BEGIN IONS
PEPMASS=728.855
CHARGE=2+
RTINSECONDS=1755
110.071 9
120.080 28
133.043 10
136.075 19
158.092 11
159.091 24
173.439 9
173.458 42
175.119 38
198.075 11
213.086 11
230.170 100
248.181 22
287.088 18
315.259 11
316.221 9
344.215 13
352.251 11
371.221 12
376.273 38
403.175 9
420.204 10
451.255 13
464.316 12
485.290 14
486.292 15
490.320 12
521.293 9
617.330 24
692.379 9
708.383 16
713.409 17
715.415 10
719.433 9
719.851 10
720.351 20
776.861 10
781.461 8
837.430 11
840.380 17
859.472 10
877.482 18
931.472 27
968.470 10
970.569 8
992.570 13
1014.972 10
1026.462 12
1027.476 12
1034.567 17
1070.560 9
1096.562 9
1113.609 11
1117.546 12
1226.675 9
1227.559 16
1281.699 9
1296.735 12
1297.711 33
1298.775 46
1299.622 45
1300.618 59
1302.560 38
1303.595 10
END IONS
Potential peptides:
  [+229.1629]-NSWIFC[+57.0215]NMR (high)
PTMs: a TMT 6/10/11-plex tag on the N-terminus and carbamidomethylation on C6 | Calculated mass: 1455.6954 Da | Bonds covered: 6 of 8 | Precursor neutral mass: 1455.695 Da | Order taken from the database: I4-F5, N7-M8
Ion assignments: 120.080 (immonium F), 133.043 (immonium C(cam)), 158.092 (y1-NH3), 159.091 (immonium W), 175.119 (y1), 230.170 (intact tag), 316.221 (a1), 344.215 (b1), 403.175 (y3-NH3), 420.204 (y3), 617.330 (b3), 719.851 (precursor-H2O^2), 720.351 (precursor-NH3^2), 840.380 (y6), 859.472 (b5-H2O), 877.482 (b5), 1026.462 (y7)

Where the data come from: Organism(s): Arabidopsis thaliana. Sample details: material: seedling. The proteins were cleaved with trypsin. Tandem mass spectra were obtained on Q Exactive by means of HCD fragmentation.